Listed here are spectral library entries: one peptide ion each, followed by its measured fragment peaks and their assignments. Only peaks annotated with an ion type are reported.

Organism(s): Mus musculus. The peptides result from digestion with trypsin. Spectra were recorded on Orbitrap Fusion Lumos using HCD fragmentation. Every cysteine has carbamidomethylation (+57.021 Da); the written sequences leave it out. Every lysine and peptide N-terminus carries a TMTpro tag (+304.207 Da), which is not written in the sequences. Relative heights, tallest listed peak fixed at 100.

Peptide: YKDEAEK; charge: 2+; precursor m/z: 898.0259
305.2147 (83) "cleaved tag"
440.2830 (22) "a1"
451.3216 (91) "y1"
468.2792 (37) "b1"
580.3651 (34) "y2"
651.4030 (41) "y3"
780.4465 (48) "y4"
895.4690 (28) "y5"
900.5812 (48) "b2"
1015.6104 (100) "b3"
1144.6525 (55) "b4"
1215.6851 (30) "b5"
1327.7711 (25) "y6"
1344.7367 (68) "b6"
Match confidence: 99%

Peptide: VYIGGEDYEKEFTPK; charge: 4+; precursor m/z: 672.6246
102.0550 (7) "E immonium"
120.0808 (18) "F immonium"
136.0757 (40) "Y immonium"
187.0715 (5) "internal-GE"
227.0661 (2) "internal-ED-H2O"
244.0930 (6) "internal-GGE"
245.0767 (5) "internal-ED"
249.1236 (5) "internal-FT"
251.1028 (8) "internal-DY-CO"
265.1183 (3) "internal-YE-CO"
274.6901 (31) "y2 2+"
279.0972 (4) "internal-DY"
293.1128 (5) "internal-YE"
302.0983 (5) "internal-GED"
305.2145 (21) "cleaved tag"
325.2135 (4) "y3 2+"
359.1198 (12) "internal-GGED"
376.2879 (5) "a1"
404.2829 (26) "b1"
451.3201 (42) "y1"
544.3429 (3) "internal-EK-H2O"
548.3730 (100) "y2"
562.3522 (24) "internal-EK"
567.3463 (43) "b2"
631.4120 (3) "y3-H2O"
649.4210 (18) "y3"
652.4362 (4) "a3"
679.4243 (7) "y6 2+"
680.4306 (36) "b3"
691.3953 (10) "internal-EKE"
709.4196 (3) "internal-KEF"
725.4171 (5) "internal-YEK"
737.4521 (16) "b4"
743.9439 (3) "y7 2+"
794.4732 (15) "b5"
810.4674 (3) "internal-KEFT"
825.4742 (2) "y8 2+"
840.4438 (3) "internal-DYEK"
854.4623 (4) "internal-YEKE"
881.9825 (9) "b10 2+"
895.5192 (3) "a6"
923.5159 (11) "b6"
946.5019 (14) "b11 2+"
1020.5340 (4) "b7-H2O"
1038.5432 (39) "b7"
Match confidence: 99%

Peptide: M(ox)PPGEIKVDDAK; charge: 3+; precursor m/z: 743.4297
305.2145 (37) "cleaved tag"
451.3200 (23) "y1"
452.2499 (67) "b1"
522.3580 (45) "y2"
593.0188 (13) "y11 3+"
628.3452 (7) "b3-H2O"
637.3847 (26) "y3"
642.3965 (10) "y6 2+"
689.4130 (8) "b7 2+"
698.9356 (10) "y7 2+"
722.0978 (72) "parent-CH4SO 3+"
752.4099 (24) "y4"
791.9672 (7) "y9 2+"
840.4962 (21) "y10 2+"
851.4794 (20) "y5"
880.0166 (8) "y11-H2O 2+"
889.0219 (100) "y11 2+"
926.5638 (8) "internal-PPGEIK"
Match confidence: 99%

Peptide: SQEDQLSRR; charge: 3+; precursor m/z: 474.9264
101.0709 (18) "Q immonium"
102.0549 (15) "E immonium"
112.0869 (18) "R-NH3 immonium"
175.1190 (96) "y1"
305.2147 (30) "cleaved tag"
321.1956 (12) "y5-H2O 2+"
321.6880 (22) "y5-NH3 2+"
330.2013 (100) "y5 2+"
387.7154 (18) "y6 2+"
392.2466 (35) "b1"
401.2252 (44) "y3-NH3"
418.2519 (12) "y3"
443.2331 (39) "y7-H2O 2+"
468.9249 (13) "parent-H2O 3+"
514.3118 (34) "y4-NH3"
520.3061 (31) "b2"
632.3196 (26) "b3-NH3"
642.3735 (25) "y5-NH3"
649.3474 (23) "b3"
659.3951 (24) "y5"
757.3983 (20) "y6-NH3"
764.3763 (48) "b4"
886.4391 (16) "y7-NH3"
1014.4958 (11) "y8-NH3"
Match confidence: 99%

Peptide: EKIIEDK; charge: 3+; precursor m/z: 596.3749
305.2143 (43) "cleaved tag"
433.7829 (22) "b2 2+"
434.2575 (22) "b1"
451.3199 (100) "y1"
490.3256 (30) "b3 2+"
546.8680 (16) "b4 2+"
566.3478 (13) "y2"
611.3902 (21) "b5 2+"
668.8990 (33) "b6 2+"
677.4366 (13) "y6 2+"
695.3918 (36) "y3"
808.4735 (27) "y4"
921.5593 (12) "y5"
1336.8070 (10) "b6"
Match confidence: 99%